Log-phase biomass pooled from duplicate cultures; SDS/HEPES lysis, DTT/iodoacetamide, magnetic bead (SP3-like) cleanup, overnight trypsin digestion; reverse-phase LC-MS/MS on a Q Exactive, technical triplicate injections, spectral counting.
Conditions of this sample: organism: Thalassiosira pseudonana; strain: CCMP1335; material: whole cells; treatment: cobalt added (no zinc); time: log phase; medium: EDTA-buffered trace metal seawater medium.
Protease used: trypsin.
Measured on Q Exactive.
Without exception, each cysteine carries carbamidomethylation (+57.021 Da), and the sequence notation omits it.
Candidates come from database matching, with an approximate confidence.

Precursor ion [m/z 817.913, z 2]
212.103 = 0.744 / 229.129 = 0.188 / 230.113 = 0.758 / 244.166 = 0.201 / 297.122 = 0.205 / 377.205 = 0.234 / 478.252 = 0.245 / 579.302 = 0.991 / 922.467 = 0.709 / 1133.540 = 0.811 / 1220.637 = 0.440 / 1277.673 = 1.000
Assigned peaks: 377.205: y3 +TEK, 478.252: y4 +T, 579.302: y5 +T, 922.467: y8 +TEI, 1220.637: y11 +GQI, 1277.673: y12 +G, 230.113: b3 +GAT, 212.103: b3-H2O
Top hit: GATQGGQITEITTTEK (probable)
Theoretical neutral mass: 1633.8159 Da; Explained intensity: 78%; Backbone bonds with an ion: 7 of 15; Protein match: Cytochrome f (petA, A0T0R9); Residues: 202-217; Observed mass: 1633.811 Da; Residues whose order the peaks leave open: G1-T3, G6-I8, T9-I11, T14-K16